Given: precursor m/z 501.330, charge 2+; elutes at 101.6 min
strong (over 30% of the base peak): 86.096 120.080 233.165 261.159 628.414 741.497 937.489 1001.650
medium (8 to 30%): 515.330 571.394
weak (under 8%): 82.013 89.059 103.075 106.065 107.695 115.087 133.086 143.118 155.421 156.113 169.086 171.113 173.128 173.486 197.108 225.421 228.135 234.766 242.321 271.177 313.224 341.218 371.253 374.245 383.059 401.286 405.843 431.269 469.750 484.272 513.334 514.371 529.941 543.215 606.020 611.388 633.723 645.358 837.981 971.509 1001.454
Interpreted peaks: y_3 at 401.286, y_4 at 514.371, y_5 at 571.394, y_6 at 628.414, y_7 at 741.497, y_7(2+) at 371.253, b_2 at 261.159, b_3 at 374.245, b_4 at 431.269, y_2-NH3 at 271.177, y_6-NH3 at 611.388, a_2 at 233.165, p at 1001.650, int(IG-CO) at 143.118, int(IG) at 171.113, int(IGG) at 228.135, int(LIGG) at 341.218, immonium L/I at 86.096, immonium F at 120.080
Peptide: FLIGGLLRI
Estimated confidence: 99%
Other contenders: none
Intensity explained: 78%
Bonds covered: 5 of 8
Source protein: E3 ubiquitin-protein ligase TTC3 (TTC3, P53804)
Location: 146-154
Organism: Homo sapiens
Precursor neutral mass: 1000.645 Da

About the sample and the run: Species: Homo sapiens. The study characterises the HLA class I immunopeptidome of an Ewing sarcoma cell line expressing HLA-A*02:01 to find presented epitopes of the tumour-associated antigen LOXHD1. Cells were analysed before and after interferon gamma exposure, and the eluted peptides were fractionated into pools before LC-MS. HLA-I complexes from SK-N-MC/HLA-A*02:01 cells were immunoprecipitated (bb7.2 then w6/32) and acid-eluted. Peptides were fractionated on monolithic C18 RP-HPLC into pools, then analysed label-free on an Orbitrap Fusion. Recorded for this sample: run type: fraction series; strain: SK-N-MC expressing HLA-A*02:01; material: cells; health: Ewing sarcoma; treatment: untreated; extract: HLA class I peptides (bb7.2 immunoprecipitation); fraction: 2. The samples were not digested with a protease. Note that the instrument was Orbitrap Fusion.